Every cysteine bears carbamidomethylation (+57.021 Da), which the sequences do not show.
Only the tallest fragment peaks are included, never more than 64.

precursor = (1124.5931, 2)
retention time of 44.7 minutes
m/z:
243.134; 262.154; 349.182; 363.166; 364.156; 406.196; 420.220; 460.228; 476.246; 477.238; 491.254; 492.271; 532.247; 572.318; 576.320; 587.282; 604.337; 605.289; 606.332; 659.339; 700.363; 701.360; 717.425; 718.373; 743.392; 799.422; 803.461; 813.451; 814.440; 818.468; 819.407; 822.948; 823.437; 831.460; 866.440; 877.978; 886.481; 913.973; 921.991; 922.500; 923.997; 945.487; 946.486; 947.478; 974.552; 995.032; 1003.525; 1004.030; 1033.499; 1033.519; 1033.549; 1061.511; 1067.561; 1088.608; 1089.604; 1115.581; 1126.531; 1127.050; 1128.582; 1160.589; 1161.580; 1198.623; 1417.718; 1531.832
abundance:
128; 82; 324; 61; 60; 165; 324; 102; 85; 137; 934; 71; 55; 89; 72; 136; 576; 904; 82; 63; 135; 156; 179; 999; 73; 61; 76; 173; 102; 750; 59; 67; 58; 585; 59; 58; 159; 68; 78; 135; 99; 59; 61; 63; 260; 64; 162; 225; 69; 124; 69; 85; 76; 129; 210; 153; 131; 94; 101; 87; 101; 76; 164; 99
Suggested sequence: EIYAQLIDDVNGVTILAASSR
Posterior probability: 0.50
Next best: EIYAQLIDDVNGVTLLAASSR - 0.25; EIYAQIIDDVNGVTILAASSR - 0.25
These differ only by I and L, which have the same mass.
Ion assignments (first sequence): [(718.373, "b6"), (491.254, "y5"), (605.289, "b5"), (818.468, "y8"), (831.460, "b7"), (604.337, "y6"), (349.182, "y3"), (420.220, "y4"), (974.552, "y10"), (1004.030, "y19^2 M+1"), (717.425, "y7"), (813.451, "b7-H2O"), (406.196, "b3"), (1417.718, "y14"), (1003.525, "y19^2"), (886.481, "y17^2"), (701.360, "b6-NH3"), (1115.581, "precursor-H2O^2"), (477.238, "b4"), (587.282, "b5-H2O"), (700.363, "b6-H2O"), (922.500, "y18^2 M+1"), (1088.608, "y11"), (243.134, "b2"), (1033.519, "a9"), (814.440, "b7-NH3"), (1160.589, "b10"), (476.246, "internal IYAQ"), (1061.511, "b9"), (262.154, "y2"), (921.991, "y18^2"), (803.461, "a7"), (995.032, "y19-NH3^2"), (363.166, "internal YAQ"), (946.486, "b8"), (877.978, "y17-NH3^2")]

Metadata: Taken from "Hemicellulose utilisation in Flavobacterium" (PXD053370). Organism: Flavobacterium sp. F52. Experimental condition: material: whole cells; medium: minimal A medium with glucose. The peptides result from digestion with trypsin. Data acquired on Orbitrap Fusion.